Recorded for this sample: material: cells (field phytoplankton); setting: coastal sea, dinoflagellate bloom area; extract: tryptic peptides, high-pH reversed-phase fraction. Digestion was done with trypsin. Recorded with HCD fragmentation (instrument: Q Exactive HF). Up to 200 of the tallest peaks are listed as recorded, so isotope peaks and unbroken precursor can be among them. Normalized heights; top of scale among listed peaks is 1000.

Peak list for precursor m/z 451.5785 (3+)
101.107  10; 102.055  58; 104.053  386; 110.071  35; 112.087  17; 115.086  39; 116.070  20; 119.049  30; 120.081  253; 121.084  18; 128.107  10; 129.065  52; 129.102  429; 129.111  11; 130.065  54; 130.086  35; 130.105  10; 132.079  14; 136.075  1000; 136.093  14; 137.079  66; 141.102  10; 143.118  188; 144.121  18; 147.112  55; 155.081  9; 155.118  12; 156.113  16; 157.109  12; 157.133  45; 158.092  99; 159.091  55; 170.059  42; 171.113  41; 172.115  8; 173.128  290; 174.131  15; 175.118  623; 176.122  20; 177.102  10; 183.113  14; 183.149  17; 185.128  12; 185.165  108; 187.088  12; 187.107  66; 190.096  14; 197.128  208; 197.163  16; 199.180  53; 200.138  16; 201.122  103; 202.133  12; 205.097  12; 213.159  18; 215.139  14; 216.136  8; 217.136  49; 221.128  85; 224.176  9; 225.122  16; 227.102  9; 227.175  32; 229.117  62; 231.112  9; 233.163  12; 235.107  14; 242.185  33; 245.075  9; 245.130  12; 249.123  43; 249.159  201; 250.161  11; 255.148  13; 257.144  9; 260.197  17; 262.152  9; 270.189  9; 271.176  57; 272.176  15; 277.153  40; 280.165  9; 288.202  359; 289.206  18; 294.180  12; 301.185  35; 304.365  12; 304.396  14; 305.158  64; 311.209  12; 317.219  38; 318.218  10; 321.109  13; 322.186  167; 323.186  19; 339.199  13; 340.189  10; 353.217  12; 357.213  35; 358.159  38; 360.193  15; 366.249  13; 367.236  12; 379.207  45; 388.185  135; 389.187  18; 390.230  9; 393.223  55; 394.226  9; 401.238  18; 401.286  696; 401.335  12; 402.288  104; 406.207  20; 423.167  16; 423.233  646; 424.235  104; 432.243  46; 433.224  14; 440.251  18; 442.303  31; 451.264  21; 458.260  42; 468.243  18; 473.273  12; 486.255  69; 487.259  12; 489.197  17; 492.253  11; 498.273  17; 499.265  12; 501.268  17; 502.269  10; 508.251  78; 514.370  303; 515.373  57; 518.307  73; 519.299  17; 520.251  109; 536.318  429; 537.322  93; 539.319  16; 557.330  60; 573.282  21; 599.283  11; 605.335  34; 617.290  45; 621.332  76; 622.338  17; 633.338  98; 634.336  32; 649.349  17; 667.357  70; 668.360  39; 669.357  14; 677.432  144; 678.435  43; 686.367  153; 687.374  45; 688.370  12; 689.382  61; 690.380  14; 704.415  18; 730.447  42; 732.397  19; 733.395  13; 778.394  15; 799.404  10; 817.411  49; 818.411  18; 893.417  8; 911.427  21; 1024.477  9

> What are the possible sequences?
SLKLDEMLTFR
Certainty: almost certain, 99%

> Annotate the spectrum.
101.107: imm K
102.055: imm E
104.053: imm M
112.087: imm R-NH3
120.081: imm F
121.084: imm F M+1
157.109: y1-H2O
158.092: y1-NH3
173.128: a2
174.131: a2 M+1
175.118: y1
176.122: y1 M+1
183.113: b2-H2O
201.122: b2
305.158: y2-NH3
311.209: b3-H2O
322.186: y2
323.186: y2 M+1
357.213: internal KLD
358.159: internal LDE
406.207: y3-NH3
423.233: y3
424.235: y3 M+1
442.303: b4
486.255: internal KLDE
487.259: internal KLDE M+1
489.197: internal LDEM
518.307: y4-H2O
536.318: y4
537.322: y4 M+1
539.319: b5-H2O
557.330: b5
649.349: y5-H2O
667.357: y5
668.360: y5 M+1
669.357: y5 M+2
686.367: b6
687.374: b6 M+1
778.394: y6-H2O
799.404: b7-H2O
817.411: b7
818.411: b7 M+1
893.417: y7-H2O
911.427: y7

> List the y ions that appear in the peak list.
y1, y2, y3, y4, y5 and y7.

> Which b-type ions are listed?
b2, b4, b5, b6 and b7.